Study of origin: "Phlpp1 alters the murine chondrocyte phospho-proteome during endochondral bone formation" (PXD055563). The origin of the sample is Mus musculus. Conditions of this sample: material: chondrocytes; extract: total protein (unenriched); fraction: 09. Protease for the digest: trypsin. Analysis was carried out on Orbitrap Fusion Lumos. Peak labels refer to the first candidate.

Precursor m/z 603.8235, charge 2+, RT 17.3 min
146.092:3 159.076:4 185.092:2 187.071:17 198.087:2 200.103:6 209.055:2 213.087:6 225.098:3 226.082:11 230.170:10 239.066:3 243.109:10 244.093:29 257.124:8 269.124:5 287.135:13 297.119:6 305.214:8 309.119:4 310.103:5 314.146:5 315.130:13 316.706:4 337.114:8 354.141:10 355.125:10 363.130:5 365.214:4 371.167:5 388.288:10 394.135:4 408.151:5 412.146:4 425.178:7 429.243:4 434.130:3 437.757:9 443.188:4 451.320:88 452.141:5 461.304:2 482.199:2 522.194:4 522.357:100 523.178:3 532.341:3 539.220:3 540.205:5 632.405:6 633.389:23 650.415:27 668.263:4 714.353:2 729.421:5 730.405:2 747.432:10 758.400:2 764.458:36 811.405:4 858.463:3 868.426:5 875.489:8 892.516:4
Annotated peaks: 451.320 y1 +K[+304.2071] | 522.357 y2 +A | 650.415 y3 +Q | 764.458 y4 +N | 892.516 y5 +Q | 187.071 b2 +GE | 244.093 b3 +G | 315.130 b4 +A | 443.188 b5 +Q | 632.405 y3-H2O | 633.389 y3-NH3 | 747.432 y4-NH3 | 875.489 y5-NH3 | 226.082 b3-H2O | 297.119 b4-H2O | 425.178 b5-H2O | 539.220 b6-H2O | 540.205 b6-NH3 | 668.263 b7-NH3 | 159.076 a2 | 287.135 a4 | 200.103 internal AQ | 243.109 internal QN | 257.124 internal GAQ | 314.146 internal AQN | 371.167 internal QNQ | 305.214 whole tag
Rank 1: GEGAQNQAK[+304.2071]
Estimated probability: 99%
Mods: a TMTpro tag on K9 | Molecular formula: C43[13C]7H84N14[15N]2O18 | Monoisotopic mass: 1205.6325 Da | Explained intensity: 73% | Taxon: Mus musculus | Stretches of unproven order: G1-E2